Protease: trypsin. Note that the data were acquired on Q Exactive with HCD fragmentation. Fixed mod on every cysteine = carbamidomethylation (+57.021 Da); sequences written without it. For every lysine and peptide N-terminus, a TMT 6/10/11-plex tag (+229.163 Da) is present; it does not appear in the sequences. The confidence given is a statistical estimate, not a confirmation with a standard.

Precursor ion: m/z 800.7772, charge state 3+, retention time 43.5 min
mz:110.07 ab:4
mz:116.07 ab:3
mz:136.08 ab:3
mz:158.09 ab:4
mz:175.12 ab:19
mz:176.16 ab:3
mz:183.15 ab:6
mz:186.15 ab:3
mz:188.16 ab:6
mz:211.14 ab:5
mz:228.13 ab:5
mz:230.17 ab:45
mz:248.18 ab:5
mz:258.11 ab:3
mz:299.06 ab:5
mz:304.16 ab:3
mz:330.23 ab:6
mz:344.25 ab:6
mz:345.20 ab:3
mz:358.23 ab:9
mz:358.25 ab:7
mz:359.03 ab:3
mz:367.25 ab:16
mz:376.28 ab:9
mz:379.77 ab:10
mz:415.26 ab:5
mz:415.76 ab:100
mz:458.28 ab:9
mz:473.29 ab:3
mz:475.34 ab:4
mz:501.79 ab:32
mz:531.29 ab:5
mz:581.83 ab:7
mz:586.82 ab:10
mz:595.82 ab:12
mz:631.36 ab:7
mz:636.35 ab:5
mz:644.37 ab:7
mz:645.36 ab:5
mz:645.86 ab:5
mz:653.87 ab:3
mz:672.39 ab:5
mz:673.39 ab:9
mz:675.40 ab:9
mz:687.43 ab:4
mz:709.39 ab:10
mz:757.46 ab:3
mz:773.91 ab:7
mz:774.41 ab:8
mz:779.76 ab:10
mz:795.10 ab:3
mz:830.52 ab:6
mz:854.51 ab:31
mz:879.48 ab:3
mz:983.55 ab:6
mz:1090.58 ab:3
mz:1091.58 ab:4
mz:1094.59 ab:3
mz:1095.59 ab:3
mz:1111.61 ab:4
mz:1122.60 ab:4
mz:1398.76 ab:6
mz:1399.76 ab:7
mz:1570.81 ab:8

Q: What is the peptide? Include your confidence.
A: QKN[+0.9840]GDTSVQEPLLNLER - firm, 99%

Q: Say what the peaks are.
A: y1-17 (158.09), y1 (175.12), int(PL-28) (183.15), int(PL) (211.14), int(VQ) (228.13), intact tag (230.17), int(QE) (258.11), y2 (304.16), a1 (330.23), b1 (358.23), b2^2 (358.25), b3^2 (415.76), int(KN[+0.9840]) (473.29), b5^2 (501.79), y4 (531.29), b7-18^2 (586.82), b7^2 (595.82), b8-18^2 (636.35), y5 (644.37), b8^2 (645.36), b8^2 isotope (645.86), b9^2 (709.39), y6 (757.46), b10^2 (773.91), b10^2 isotope (774.41), prec-17^3 (795.10), b3 (830.52), y7 (854.51), y8 (983.55), y9-17 (1094.59), y9-17 isotope (1095.59), y9 (1111.61), y12 (1398.76), b9-18 (1399.76), y14 (1570.81)

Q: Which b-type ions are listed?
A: b1, b2, b3, b5, b7, b8, b9 and b10.

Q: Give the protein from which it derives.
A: Small ribosomal subunit protein mS34 (Mrps34, Q9JIK9), residues 179 to 195.